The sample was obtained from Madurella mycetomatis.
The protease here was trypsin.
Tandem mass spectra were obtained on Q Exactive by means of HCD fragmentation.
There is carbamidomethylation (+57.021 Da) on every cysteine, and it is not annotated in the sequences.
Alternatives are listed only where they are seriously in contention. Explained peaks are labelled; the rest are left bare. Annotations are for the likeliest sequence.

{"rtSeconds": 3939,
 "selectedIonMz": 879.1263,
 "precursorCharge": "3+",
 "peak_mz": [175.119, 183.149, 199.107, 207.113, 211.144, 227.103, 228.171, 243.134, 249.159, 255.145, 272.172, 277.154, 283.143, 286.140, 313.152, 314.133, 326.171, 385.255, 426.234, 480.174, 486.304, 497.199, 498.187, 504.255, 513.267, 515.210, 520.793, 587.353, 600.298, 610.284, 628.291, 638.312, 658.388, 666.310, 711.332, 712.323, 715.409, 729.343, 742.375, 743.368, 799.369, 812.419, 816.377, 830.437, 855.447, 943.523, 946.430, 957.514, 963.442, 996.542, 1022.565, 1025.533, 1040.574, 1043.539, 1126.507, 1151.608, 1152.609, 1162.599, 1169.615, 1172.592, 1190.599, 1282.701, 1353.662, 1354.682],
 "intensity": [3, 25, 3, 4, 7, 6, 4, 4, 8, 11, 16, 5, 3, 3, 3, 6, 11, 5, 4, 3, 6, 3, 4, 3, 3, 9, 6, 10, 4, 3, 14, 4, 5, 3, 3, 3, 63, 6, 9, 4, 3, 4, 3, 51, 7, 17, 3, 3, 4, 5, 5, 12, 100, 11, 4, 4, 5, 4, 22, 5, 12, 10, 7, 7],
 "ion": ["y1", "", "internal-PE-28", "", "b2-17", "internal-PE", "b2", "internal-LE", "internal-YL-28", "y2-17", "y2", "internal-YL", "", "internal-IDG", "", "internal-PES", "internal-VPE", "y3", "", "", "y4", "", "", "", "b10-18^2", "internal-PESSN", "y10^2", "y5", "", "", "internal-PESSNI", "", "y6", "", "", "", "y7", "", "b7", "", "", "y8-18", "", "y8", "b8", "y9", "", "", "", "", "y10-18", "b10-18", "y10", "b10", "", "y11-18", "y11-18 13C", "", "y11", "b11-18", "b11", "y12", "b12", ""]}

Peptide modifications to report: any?
No modification to report.

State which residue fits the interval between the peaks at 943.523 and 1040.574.
Spacing 97.051 -> proline (P), residue mass 97.053.

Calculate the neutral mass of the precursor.
Neutral mass: 2634.357 Da; formula: (m/z − 1.00728) × 3.

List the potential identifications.
1) KVPESSNITSFYLEPIDGATTLPR (99%)

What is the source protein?
nitric oxide dioxygenase (MMYC01_207155, A0A175W1X2), residues 163 to 186.

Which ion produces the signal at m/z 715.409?
The identity of the m/z 715.409 peak is y7: the last 7 residues (GATTLPR), charge 1+.

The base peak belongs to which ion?
Ion: y10. m/z: 1040.574. Corresponds to the last 10 residues (PIDGATTLPR), charge 1+.